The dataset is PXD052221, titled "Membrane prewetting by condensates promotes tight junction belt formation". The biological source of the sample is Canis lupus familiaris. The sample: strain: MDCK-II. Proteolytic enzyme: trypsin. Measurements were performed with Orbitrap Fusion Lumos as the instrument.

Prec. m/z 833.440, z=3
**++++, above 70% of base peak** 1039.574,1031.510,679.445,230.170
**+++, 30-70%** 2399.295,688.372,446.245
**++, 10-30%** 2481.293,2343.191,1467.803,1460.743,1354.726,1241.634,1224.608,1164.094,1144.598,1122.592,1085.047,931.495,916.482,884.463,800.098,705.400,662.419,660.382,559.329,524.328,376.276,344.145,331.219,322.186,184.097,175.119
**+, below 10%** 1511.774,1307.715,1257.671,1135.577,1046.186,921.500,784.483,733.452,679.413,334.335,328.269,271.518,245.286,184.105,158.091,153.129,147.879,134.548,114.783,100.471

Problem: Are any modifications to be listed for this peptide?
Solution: Yes; a TMT 6/10/11-plex tag on the N-terminus, succinylation on K5 and a TMT 6/10/11-plex tag on K17.

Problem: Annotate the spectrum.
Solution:
m/z 376.276: y1
m/z 679.445: y3
m/z 1039.574: y7
m/z 1241.634: y9
m/z 1354.726: y10
m/z 1467.803: y11
m/z 331.219: b1
m/z 446.245: b2
m/z 559.329: b3
m/z 688.372: b4
m/z 916.482: b5
m/z 1031.510: b6
m/z 1144.598: b7
m/z 1257.671: b8
m/z 662.419: y3-NH3
m/z 921.500: y6-NH3
m/z 1224.608: y9-NH3
m/z 344.145: internal K(+100.02)D
m/z 230.170: intact tag

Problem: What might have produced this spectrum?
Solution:
1. (+229.16)-TDLEK(+100.02)DIISDTSGDFRK(+229.16)	good, 90%

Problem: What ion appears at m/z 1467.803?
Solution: The peak at m/z 1467.803 is y11: the last 11 residues (IISDTSGDFRK), charge 1+.